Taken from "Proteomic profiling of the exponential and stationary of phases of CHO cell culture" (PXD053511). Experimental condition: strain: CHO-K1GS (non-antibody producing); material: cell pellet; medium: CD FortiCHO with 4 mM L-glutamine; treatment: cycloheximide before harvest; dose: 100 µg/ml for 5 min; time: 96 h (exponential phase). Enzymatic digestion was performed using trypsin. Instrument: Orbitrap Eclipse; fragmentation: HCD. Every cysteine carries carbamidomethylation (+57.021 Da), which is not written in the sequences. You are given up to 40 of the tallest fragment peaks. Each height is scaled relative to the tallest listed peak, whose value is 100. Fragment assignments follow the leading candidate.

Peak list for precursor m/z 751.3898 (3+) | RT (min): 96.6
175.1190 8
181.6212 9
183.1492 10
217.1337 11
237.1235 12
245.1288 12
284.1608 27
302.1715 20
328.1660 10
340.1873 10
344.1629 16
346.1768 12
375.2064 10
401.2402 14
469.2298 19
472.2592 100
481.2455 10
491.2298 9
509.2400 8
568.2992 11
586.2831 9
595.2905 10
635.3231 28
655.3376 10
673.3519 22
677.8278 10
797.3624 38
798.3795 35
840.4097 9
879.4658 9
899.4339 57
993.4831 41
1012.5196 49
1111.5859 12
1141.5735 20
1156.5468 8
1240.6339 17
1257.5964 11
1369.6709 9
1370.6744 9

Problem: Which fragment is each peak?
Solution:
375.2064,y3
472.2592,y4
635.3231,y5
798.3795,y6
899.4339,y7
1111.5859,y9
1369.6709,y11
302.1715,b3
401.2402,b4
673.3519,b7
1141.5735,b11
1240.6339,b12
284.1608,b3-H2O
655.3376,b7-H2O
340.1873,int(PLE)
469.2298,int(PLEE)
568.2992,int(PLEEV)
1370.6744,y11 iso1

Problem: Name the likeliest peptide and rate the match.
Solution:
- TSLVSGQPLEEVITYYPPMK: 99%
Another precursor seems to contribute: FPTYPVPHYSFF, charge 2, m/z 751.36; its peaks: b2 245.1288, b3 346.1768, b4 509.2400, y6 797.3624, y8 993.4831, y9 1156.5468, y10 1257.5964